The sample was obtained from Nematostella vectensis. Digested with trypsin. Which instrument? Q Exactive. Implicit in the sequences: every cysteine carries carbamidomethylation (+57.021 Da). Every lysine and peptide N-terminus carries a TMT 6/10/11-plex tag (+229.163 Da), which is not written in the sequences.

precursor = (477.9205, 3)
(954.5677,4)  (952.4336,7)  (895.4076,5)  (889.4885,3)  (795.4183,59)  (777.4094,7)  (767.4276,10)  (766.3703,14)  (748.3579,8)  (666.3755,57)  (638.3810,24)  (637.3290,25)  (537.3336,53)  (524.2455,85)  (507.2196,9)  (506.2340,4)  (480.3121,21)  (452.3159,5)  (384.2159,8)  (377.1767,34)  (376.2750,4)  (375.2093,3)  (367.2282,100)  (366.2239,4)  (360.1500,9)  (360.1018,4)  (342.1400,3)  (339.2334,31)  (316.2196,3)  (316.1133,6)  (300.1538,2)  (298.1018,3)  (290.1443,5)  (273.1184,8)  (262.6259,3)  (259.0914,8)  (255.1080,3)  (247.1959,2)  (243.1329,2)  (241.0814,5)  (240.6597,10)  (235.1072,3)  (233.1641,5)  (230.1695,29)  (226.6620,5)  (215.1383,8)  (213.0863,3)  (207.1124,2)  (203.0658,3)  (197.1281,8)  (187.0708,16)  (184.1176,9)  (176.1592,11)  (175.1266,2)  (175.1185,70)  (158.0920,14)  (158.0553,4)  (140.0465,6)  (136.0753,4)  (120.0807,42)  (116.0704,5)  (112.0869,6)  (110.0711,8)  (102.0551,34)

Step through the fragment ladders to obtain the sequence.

From precursor m/z 477.9205 and charge 3+, the neutral mass comes to 1430.740 Da.

y series, C-terminal residue first, counted from water plus a proton (19.018):
y1 175.1185: +156.1007 = R
y2 290.1443: +115.0258 = D
y3 377.1767: +87.0324 = S
y4 524.2455: +147.0688 = F
y5 637.3290: +113.0835 = L/I
y6 766.3703: +129.0413 = E
y7 895.4076: +129.0373 = E
y8 952.4336: +57.0260 = G
Intact peptide (MH+) less the final y ion: 479.31 = a gap consistent with H + L/I, after taking off the terminal +229.16

b-ion series, N-terminus onward, starting at 1.007 (a proton):
b1 367.2282: +366.2209 = H with the terminal +229.16
b2 480.3121: +113.0839 = L/I
b3 537.3336: +57.0215 = G
b4 666.3755: +129.0419 = E
b5 795.4183: +129.0428 = E

We match the spectrum to HLGEEIFSDR, calculated mass 1430.736 Da. These steps cannot tell L from I.

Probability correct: 99%
Marked peaks: y(1) = 175.12; y(2) = 290.14; y(3) = 377.18; y(4) = 524.25; y(4)++ = 262.63; y(5) = 637.33; y(6) = 766.37; y(7) = 895.41; y(8) = 952.43; b(1) = 367.23; b(1)++ = 184.12; b(2) = 480.31; b(2)++ = 240.66; b(3) = 537.33; b(4) = 666.38; b(5) = 795.42; y(1)-NH3 = 158.09; y(2)-NH3 = 273.12; y(3)-NH3 = 360.15; y(4)-H2O = 506.23; y(4)-NH3 = 507.22; y(6)-H2O = 748.36; b(5)-H2O = 777.41; a(1) = 339.23; a(2) = 452.32; a(4) = 638.38; a(5) = 767.43; int(GE) = 187.07; int(SD) = 203.07; int(FS-CO) = 207.11; int(EI-CO) = 215.14; int(FS) = 235.11; int(EE-H2O) = 241.08; int(EI) = 243.13; int(EE) = 259.09; int(GEE-H2O) = 298.10; int(LGE) = 300.15; int(GEE) = 316.11; imm. E = 102.06; imm. H = 110.07; imm. R-NH3 = 112.09; imm. F = 120.08; cleaved tag = 230.17